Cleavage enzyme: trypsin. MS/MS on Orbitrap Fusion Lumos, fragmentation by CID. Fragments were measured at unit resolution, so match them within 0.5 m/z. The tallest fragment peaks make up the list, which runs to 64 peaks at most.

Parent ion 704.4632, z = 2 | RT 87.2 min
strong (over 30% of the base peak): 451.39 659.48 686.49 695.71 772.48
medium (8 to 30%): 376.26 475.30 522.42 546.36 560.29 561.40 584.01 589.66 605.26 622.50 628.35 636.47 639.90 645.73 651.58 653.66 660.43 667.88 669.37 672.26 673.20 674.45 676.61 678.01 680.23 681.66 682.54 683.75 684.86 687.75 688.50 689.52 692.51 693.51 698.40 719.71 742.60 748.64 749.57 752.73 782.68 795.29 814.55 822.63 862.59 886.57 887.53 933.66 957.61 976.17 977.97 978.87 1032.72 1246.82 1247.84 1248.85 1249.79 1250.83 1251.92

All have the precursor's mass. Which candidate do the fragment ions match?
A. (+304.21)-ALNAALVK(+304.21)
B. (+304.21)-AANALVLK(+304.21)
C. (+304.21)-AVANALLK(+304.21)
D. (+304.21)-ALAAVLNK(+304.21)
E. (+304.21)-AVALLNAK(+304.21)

Answer: E

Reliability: confident
Labelled peaks: b1 376.26, y1 451.39, b2 475.30, y2 522.42, b3 546.36, y3 636.47, b4 659.48, b4 M+1 660.43, precursor-H2O(2+) 695.71, y4 749.57, b5 772.48, y5 862.59, b6 886.57, b6 M+1 887.53, y6 933.66, b7 957.61, y7 1032.72